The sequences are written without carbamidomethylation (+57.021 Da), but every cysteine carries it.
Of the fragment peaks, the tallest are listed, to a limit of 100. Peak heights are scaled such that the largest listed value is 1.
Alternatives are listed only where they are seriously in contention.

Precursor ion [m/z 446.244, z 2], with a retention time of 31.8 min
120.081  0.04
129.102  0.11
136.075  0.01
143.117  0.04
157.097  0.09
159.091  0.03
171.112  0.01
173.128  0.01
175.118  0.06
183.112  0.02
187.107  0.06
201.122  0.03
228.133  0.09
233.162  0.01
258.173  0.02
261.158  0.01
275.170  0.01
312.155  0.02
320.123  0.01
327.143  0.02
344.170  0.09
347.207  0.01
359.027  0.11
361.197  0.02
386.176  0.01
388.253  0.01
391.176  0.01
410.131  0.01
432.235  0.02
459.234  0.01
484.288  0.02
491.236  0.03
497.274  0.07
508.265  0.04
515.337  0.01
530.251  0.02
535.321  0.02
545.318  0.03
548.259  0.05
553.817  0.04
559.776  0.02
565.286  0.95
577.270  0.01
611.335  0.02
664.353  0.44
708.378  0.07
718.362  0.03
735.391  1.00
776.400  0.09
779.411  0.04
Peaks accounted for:
175.12: y1
361.20: y2
508.27: y3
565.29: y4
664.35: y5
735.39: y6
157.10: b2
228.13: b3
344.17: y2-NH3
491.24: y3-NH3
548.26: y4-NH3
718.36: y6-NH3
129.10: a2
143.12: int. VA-CO
171.11: int. VA
391.18: int. GFW
120.08: imm. F
159.09: imm. W
Peptide call: GVAVGFWR
Certainty: 99%
Also possible: none
Mods: none; Bond coverage: 6 of 7; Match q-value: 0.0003; Order taken from the database: G1-V2

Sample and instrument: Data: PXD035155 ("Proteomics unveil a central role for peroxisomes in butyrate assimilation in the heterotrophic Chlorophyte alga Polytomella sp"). The sample is from Polytomella sp. SAG 198.80. Sample details: strain: SAG 198.80; material: cells; medium: HBP medium with butyrate (1 gC/L); time: exponential growth phase. Peptides were generated by digestion with trypsin. The instrument was Q Exactive HF.